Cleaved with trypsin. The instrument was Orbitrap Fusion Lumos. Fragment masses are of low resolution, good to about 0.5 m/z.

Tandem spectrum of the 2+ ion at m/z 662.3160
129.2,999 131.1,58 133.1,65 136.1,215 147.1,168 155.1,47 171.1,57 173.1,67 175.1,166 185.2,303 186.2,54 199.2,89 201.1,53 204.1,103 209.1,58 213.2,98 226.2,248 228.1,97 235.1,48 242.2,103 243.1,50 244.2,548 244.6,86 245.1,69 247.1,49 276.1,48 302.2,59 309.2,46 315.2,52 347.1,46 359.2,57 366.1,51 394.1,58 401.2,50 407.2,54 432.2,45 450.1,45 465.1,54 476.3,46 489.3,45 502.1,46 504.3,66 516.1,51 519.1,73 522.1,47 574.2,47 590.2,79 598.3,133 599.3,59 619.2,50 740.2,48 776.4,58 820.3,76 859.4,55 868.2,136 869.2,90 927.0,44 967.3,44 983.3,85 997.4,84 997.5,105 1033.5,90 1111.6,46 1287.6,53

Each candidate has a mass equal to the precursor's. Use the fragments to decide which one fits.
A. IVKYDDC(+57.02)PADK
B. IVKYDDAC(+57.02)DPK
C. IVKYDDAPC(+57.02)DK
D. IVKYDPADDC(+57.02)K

Chosen: B (IVKYDDAC(+57.02)DPK). The number of matched b and y ions is 8 for A, 11 for B, 9 for C and 9 for D.

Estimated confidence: high, 99%
What each peak is:
147.1,y_1 +K
244.2,y_2 +P
359.2,y_3 +D
519.1,y_4 +C(+57.02)
590.2,y_5 +A
820.3,y_7 +DD
983.3,y_8 +Y
1111.6,y_9 +K
213.2,b_2 +IV
504.3,b_4 +KY
619.2,b_5 +D
129.2,y_1-18
226.2,y_2-18
502.1,y_4-17
185.2,a_2
476.3,a_4
136.1,imm(Y)